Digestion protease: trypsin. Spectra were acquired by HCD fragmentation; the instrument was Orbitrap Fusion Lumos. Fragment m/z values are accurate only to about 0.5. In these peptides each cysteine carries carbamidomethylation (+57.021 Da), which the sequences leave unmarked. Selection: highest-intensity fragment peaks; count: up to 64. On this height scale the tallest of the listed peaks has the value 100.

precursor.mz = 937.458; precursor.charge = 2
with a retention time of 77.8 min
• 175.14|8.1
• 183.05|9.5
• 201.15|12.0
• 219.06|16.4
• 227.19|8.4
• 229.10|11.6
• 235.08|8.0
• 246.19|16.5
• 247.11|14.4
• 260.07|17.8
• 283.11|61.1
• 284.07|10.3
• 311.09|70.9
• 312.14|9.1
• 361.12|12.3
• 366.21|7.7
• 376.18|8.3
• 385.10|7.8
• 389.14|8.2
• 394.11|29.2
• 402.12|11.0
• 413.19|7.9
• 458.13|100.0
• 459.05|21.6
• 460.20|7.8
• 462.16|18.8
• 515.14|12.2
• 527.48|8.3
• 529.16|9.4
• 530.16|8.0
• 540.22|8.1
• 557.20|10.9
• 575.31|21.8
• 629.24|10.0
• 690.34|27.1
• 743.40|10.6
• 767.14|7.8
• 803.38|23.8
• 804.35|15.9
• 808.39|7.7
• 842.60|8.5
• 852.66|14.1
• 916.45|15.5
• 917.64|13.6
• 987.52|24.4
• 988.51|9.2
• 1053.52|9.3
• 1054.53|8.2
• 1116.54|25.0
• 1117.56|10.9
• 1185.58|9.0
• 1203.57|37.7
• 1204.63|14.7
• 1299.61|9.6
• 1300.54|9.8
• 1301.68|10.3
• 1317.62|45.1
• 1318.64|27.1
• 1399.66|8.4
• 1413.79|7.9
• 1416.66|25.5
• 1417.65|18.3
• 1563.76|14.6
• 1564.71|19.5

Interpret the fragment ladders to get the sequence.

Precursor neutral mass is 1872.901 Da (m/z 937.458, charge state 2+).

In the y series, reading runs from the C-terminus and begins at water plus a proton (19.018):
y2 246.19: +227.17 = possibly A + R, or K/Q + V, or L/I + N (order not shown)
y3 361.12: +114.93 = D
y4 462.16: +101.04 = T
y5 575.31: +113.15 = L/I
y6 690.34: +115.03 = D
y7 803.38: +113.04 = L/I
y8 916.45: +113.07 = L/I
y9 987.52: +71.07 = A
y10 1116.54: +129.02 = E
y11 1203.57: +87.03 = S
y12 1317.62: +114.05 = N
y13 1416.66: +99.04 = V
y14 1563.76: +147.10 = F
Gap between the last y ion and the whole peptide (MH+): 310.15 = possibly F + Y, or M(+15.99) + Y (order not shown)

The b-ion series, read from the N-terminus, with a start of 1.007 (one proton):
b2 311.09: +310.08 = possibly F + Y, or M(+15.99) + Y (order not shown)
b3 458.13: +147.04 = F
b4 557.20: +99.07 = V

Reading, N- to C-terminus: {310.08}FVNSEALLDLTD{227.17} (unresolved stretches are given as masses). Mass does not tell L from I, so L stands for either.

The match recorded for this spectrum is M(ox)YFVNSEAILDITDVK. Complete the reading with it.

M(ox)Y weighs 310.099, for the gap of 310.08.
VK weighs 227.163, for the gap of 227.17.
Calculated mass 1872.918 Da; observed 1872.901 Da.

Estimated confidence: 90%
Fragment matches: y2-NH3 229.10 | y2 246.19 | a2 283.11 | b2 311.09 | y3 361.12 | b3 458.13 | b3 M+1 459.05 | y4 462.16 | a4 529.16 | b4 557.20 | y5 575.31 | y6 690.34 | y7 803.38 | y7 M+1 804.35 | y8 916.45 | y9 987.52 | y9 M+1 988.51 | y10 1116.54 | y10 M+1 1117.56 | y11-H2O 1185.58 | y11 1203.57 | y11 M+1 1204.63 | b11 or y12-H2O 1299.61 | y12 1317.62 | y12 M+1 1318.64 | y13-NH3 1399.66 | y13 1416.66 | y13 M+1 1417.65 | y14 1563.76